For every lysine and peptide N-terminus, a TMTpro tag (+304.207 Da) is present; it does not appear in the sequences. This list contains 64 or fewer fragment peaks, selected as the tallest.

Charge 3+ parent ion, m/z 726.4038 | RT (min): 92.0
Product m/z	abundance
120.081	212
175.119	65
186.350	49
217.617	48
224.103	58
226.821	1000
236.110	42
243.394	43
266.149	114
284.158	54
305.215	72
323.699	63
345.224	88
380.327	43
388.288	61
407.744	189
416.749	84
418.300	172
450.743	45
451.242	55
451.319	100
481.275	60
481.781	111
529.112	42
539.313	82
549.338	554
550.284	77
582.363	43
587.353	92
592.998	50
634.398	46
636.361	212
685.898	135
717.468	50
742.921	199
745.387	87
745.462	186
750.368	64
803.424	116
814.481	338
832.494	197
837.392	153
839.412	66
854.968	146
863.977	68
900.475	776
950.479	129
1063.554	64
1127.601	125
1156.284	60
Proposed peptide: IMPVSFANLPSELEGLR
Assignment confidence: firm, 99%
Modified residues: only the fixed ones | Elemental formula: C92[13C]7H162N22[15N]2O28S | Mass error: +0.4 ppm | Backbone bonds with an ion: 10 of 16 | Source protein: Predicted phosphohydrolase (Bd0503, Q6MQG5) | Residues: 147-163
Peak labels:
900.475: y8
549.338: b2
814.481: b5-H2O
120.081: imm. F
832.494: b5
745.462: b4
418.300: b1
1127.601: y10
803.424: y7
266.149: int. PVS-H2O
587.353: y5
345.224: y3
305.215: whole tag
175.119: y1
284.158: int. PVS
717.468: a4
450.743: y8++

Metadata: Taxonomy: Bdellovibrio bacteriovorus HD100. The sample: strain: HD100 and K-12 MG1655; material: cell pellet; genotype: wild type; medium: Ca/HEPES buffer. The proteins were cleaved with trypsin. MS/MS acquired on Orbitrap Fusion Lumos.